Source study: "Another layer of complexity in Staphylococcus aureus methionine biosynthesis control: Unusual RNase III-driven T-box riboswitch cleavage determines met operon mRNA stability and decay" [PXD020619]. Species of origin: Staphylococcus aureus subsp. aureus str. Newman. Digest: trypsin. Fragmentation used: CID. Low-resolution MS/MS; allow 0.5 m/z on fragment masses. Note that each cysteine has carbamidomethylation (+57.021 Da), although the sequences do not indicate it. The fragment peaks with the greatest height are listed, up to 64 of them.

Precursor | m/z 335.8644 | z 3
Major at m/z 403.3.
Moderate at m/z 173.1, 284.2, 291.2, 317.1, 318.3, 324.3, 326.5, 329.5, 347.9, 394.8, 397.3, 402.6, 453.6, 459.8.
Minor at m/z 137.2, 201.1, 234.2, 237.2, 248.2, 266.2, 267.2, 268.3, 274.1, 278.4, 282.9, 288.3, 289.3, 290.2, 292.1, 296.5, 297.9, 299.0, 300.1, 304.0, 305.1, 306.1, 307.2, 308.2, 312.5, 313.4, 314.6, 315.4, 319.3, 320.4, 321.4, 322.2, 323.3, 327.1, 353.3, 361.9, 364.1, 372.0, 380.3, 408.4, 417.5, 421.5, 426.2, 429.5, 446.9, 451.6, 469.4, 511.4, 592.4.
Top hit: SLR(+10)QNLEK(+8) [0.99]
Modifications: a heavy SILAC label on R3 and a heavy SILAC label on K8 | Chemical formula: C29[13C]12H74N8[15N]6O14 | Theoretical neutral mass: 1004.5734 Da | Precursor error: -2.0 ppm | Explained intensity: 29% | Backbone bonds with an ion: 4 of 7 | From protein: Amidophosphoribosyltransferase (purF, P65831) | Protein positions: 120-127 | Organism: Staphylococcus aureus | Observed mass: 1004.571 Da | Order not fixed by the main ion series: R3-N5, E7-K8
Interpreted peaks: y6++ (403.3); a2 (173.1); y7++ (459.8); y2 (284.2); y3 (397.3); b2 (201.1)